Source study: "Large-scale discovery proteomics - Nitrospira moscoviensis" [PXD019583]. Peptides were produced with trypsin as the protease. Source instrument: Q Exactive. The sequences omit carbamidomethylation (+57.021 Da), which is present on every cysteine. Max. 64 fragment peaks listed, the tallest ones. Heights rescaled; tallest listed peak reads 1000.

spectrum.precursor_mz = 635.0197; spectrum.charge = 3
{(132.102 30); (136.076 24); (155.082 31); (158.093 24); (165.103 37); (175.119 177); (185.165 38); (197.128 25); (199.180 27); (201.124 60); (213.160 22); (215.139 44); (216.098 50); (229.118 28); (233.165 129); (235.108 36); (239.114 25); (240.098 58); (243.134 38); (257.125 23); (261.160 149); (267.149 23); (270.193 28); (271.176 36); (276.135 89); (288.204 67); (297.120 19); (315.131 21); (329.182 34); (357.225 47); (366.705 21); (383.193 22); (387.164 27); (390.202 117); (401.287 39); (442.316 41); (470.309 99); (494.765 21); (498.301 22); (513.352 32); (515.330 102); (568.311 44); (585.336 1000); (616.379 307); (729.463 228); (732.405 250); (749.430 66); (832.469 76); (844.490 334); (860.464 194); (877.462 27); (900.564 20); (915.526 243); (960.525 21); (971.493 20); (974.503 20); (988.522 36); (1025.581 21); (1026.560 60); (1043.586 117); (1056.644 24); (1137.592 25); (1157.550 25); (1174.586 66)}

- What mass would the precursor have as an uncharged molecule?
  1902.037 Da [(m/z − 1.00728) × 3].

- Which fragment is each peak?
  175.119,y(1)
288.204,y(2)
401.287,y(3)
515.330,y(4)
616.379,y(5)
729.463,y(6)
844.490,y(7)
915.526,y(8)
1043.586,y(9)
270.193,b(2)
357.225,b(3)
470.309,b(4)
585.336,b(5)
732.405,b(6)
366.705,b(6)(2+)
860.464,b(7)
988.522,b(8)
494.765,b(8)(2+)
1174.586,b(10)
158.093,y(1)-NH3
271.176,y(2)-NH3
498.301,y(4)-NH3
1025.581,y(9)-H2O
1026.560,y(9)-NH3
568.311,b(5)-NH3
971.493,b(8)-NH3
1157.550,b(10)-NH3
442.316,a(4)
832.469,a(7)
960.525,a(8)
197.128,int. IT-H2O
201.124,int. IS
215.139,int. IT
216.098,int. TN
229.118,int. LD
257.125,int. QQ
276.135,int. FQ
315.131,int. QAD
329.182,int. ITN

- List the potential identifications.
  * RISLDFQQADITNILR | 99%

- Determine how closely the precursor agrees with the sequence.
  Error +2.6 ppm vs. calculated m/z 635.0180.

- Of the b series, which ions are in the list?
  b2, b3, b4, b5, b6, b7, b8 and b10.